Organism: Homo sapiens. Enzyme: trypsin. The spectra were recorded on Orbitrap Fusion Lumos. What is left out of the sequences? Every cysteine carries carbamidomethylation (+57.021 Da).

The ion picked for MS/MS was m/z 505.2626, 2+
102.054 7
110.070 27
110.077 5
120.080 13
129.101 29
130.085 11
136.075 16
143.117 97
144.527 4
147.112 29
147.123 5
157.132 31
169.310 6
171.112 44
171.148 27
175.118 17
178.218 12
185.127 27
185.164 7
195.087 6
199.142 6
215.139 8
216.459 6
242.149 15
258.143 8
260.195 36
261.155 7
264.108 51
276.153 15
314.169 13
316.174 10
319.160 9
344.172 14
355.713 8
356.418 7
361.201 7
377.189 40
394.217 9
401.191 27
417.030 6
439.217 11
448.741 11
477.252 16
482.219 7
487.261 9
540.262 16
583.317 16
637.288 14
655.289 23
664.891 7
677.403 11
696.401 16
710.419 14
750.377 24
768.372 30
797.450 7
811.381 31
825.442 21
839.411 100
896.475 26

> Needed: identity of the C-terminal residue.
Lysine [K].

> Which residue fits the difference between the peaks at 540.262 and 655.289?
The distance between the peaks is 115.027, which fits the residue mass of aspartate (D), 115.027.

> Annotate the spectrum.
y1 = 147.112, y2 = 276.153, y3 = 439.217, y4 = 540.262, y5 = 655.289, y6 = 768.372, y7 = 839.411, b2 = 171.112, b3 = 242.149, y1-H2O = 129.101, y1-NH3 = 130.085, y2-H2O = 258.143, a2 = 143.117, imm(E) = 102.054, imm(Y) = 136.075

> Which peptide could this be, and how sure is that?
AVALDTYEK - 99%
Apparently also in the isolation window: LAELHADLK, charge 2, m/z 505.29; its peaks: b2 = 185.127, y2 = 260.195, b3 = 314.169, y5 = 583.317, y6 = 696.401, b7 = 750.377, y7 = 825.442, y8 = 896.475